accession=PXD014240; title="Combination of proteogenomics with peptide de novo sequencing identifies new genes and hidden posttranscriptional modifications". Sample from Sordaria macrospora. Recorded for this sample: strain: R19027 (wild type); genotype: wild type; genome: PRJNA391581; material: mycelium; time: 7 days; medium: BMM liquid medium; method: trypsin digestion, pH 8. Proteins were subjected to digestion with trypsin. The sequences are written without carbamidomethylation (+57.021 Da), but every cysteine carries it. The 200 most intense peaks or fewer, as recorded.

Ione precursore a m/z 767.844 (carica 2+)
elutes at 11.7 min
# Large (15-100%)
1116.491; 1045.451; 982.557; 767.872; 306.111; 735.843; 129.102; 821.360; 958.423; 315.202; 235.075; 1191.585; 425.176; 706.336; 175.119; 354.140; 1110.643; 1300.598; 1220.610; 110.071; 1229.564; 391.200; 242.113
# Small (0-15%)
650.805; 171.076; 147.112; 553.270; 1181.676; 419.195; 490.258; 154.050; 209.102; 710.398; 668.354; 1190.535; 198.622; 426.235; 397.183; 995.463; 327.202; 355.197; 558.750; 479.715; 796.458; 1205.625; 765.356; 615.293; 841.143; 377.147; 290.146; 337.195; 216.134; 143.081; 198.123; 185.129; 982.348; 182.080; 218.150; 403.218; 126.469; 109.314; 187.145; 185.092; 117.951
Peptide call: SM[+15.9949]AIASHDSESIDR [near certain]
Molecular formula: C60H99N19O26S | Calculated monoisotopic mass: 1533.6729 Da | Share of listed intensity explained: 55% | Bonds covered: 10 of 13 | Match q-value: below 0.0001 | Source protein: Methyltransferase (SMACR_07006, A0A8S8ZRQ7) | Residues the ladder does not order: S1-M2, S9-E10, S11-I12
Ions assigned:
| m/z | ion |
|---|---|
| 110.07 | imm H |
| 171.08 | b2-CH4SO |
| 175.12 | y1 |
| 185.13 | AI internal |
| 235.08 | b2 |
| 242.11 | b3-CH4SO |
| 290.15 | y2 |
| 306.11 | b3 |
| 355.20 | b4-CH4SO |
| 391.20 | a4 |
| 419.20 | b4 |
| 426.24 | b5-CH4SO |
| 479.72 | y8++ |
| 490.26 | y4 |
| 558.75 | y10++ |
| 615.29 | y11++ |
| 650.81 | y12++ |
| 706.34 | y6 |
| 735.84 | prec-CH4SO++ |
| 765.36 | b8-CH4SO |
| 821.36 | y7 |
| 958.42 | y8 |
| 1045.45 | y9 |
| 1116.49 | y10 |
| 1229.56 | y11 |
| 1300.60 | y12 |